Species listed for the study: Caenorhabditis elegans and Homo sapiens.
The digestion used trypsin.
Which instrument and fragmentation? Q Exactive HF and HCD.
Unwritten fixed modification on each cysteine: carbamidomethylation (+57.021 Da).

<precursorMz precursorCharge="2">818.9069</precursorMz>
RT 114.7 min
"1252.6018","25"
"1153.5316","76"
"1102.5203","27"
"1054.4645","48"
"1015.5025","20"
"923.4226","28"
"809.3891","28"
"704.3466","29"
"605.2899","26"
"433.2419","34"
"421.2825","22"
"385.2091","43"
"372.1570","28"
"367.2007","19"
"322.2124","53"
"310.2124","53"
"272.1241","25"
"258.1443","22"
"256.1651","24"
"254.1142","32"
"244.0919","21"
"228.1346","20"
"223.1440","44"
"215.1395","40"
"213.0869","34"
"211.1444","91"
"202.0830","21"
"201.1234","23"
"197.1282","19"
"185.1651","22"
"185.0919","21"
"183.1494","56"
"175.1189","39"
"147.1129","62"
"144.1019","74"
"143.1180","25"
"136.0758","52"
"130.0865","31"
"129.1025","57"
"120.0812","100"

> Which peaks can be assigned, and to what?
immonium F: 120.0812
y1-H2O: 129.1025
y1-NH3: 130.0865
y1: 147.1129
internal-PL-CO: 183.1494
internal-SP: 185.0919
internal-PL: 211.1444
b3-H2O: 254.1142
y2-NH3: 258.1443
b3: 272.1241
internal-PLV: 310.2124
b4-H2O: 367.2007
b4: 385.2091
y4: 433.2419
y6: 605.2899
y9: 923.4226
b10-NH3: 1015.5025
y10: 1054.4645
y11: 1153.5316
y12: 1252.6018

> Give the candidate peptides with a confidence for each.
#1 SSPLVVMNGFGDGTQK, 0.99

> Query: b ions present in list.
b3 and b4.

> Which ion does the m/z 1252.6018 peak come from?
Peak at m/z 1252.6018, assigned y12: the last 12 residues (VVMNGFGDGTQK), charge 1+.